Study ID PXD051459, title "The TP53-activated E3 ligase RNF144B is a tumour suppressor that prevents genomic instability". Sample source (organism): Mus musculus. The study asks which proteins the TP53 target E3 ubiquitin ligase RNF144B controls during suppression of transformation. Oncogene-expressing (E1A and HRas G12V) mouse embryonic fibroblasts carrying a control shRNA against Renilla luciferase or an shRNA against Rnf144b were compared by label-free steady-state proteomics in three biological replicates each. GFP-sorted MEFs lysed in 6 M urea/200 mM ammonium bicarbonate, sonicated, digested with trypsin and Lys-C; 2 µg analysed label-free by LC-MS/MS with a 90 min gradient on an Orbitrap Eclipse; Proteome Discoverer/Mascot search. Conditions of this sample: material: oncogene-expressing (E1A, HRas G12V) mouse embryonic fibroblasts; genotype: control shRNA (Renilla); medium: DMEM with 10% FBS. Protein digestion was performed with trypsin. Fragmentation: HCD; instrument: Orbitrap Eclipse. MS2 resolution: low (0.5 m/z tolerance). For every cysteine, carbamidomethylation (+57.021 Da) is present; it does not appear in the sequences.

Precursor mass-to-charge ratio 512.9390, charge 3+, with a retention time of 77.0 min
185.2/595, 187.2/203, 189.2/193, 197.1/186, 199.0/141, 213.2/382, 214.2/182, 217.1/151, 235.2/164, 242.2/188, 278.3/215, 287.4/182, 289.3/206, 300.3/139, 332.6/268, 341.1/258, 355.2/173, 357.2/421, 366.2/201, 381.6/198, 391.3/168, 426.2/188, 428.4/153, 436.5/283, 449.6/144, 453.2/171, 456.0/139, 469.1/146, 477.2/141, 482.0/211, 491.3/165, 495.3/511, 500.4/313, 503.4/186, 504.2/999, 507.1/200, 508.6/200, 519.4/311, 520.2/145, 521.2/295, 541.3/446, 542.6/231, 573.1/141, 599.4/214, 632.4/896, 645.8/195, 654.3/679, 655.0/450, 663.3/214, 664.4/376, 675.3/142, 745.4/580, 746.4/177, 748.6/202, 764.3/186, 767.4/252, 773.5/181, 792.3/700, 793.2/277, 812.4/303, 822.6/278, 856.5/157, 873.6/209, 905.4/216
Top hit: REAFCQLLQLMK, probability 99%
Explained intensity: 35% | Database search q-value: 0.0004 | From protein: Phosphatidylinositol 3,4,5-trisphosphate 5-phosphatase 2 (Inppl1, Q6P549) | Position in protein: 402-413 | Organism: Mus musculus | Observed mass: 1535.795 Da | Stretches of unproven order: R1-A3, M11-K12
Peaks accounted for: {"y2": 278.3, "b3": 357.2, "y3": 391.3, "b7²⁺": 453.2, "b4": 504.2, "p-H2O³⁺": 507.1, "y4": 519.4, "y5": 632.4, "b5": 664.4, "y6": 745.4, "y6 13C": 746.4, "b6": 792.3, "b6 13C": 793.2, "y7-NH3": 856.5, "y7": 873.6, "b7": 905.4}